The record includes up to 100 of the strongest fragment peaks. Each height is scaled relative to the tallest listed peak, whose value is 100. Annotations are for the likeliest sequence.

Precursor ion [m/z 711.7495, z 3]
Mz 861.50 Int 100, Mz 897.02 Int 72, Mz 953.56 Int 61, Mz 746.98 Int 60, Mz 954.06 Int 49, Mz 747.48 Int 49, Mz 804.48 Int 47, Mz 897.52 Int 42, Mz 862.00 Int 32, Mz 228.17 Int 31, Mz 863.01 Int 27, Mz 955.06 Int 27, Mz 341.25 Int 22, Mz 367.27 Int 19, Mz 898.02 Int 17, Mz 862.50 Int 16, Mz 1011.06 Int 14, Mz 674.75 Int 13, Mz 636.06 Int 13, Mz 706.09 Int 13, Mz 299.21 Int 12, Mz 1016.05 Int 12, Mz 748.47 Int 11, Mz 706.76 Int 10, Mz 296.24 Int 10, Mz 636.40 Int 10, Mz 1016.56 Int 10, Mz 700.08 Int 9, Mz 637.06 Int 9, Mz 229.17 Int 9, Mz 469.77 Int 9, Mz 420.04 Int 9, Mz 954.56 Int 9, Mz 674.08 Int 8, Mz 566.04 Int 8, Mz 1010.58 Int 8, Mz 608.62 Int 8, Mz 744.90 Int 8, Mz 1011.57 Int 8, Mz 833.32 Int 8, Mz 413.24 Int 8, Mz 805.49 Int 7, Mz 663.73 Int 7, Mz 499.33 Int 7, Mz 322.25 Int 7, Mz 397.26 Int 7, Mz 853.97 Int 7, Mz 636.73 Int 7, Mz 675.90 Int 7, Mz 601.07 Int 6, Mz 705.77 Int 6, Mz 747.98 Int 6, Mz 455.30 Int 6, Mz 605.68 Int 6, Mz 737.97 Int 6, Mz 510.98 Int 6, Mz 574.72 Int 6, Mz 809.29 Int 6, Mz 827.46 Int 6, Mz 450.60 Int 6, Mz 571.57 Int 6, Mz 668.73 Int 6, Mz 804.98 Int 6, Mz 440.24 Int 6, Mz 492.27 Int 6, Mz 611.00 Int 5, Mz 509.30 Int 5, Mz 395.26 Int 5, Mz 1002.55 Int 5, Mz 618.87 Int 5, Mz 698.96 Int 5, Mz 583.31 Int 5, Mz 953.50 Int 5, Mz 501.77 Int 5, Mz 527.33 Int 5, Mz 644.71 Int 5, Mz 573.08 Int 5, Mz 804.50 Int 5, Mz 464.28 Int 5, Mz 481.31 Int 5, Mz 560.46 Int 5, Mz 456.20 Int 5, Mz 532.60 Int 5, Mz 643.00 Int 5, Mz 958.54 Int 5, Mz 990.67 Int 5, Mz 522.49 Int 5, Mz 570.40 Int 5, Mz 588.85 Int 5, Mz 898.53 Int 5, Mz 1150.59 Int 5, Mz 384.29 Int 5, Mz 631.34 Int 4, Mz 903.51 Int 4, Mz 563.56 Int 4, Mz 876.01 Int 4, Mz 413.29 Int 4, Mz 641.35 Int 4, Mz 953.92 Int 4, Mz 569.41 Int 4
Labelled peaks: 569.41 = y5, 746.98 = y13^2+, 804.48 = y14^2+ +D, 861.50 = y15^2+ +N, 897.02 = y16^2+ +A, 953.56 = y17^2+ +L, 636.40 = y17^3+, 1011.06 = y18^2+ +N, 228.17 = b2 +LN, 341.25 = b3 +L, 641.35 = b6 +AND, 706.09 = precursor-H2O^3+
Proposed sequence: LNLANDPTIERIITPRLAL (99%)
Modifications: none; Chemical formula: C95H165N27O28; Error: -2.4 ppm; Explained intensity: 35%; Bonds covered: 7 of 18; Observed mass: 2132.227 Da; Residues the ladder does not order: P7-T14, P15-L19

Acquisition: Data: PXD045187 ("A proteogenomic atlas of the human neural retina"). The sample was prepared from Homo sapiens. Protein cleavage by chymotrypsin. The data come from timsTOF Pro 2. Fragments were measured at unit resolution, so match them within 0.5 m/z.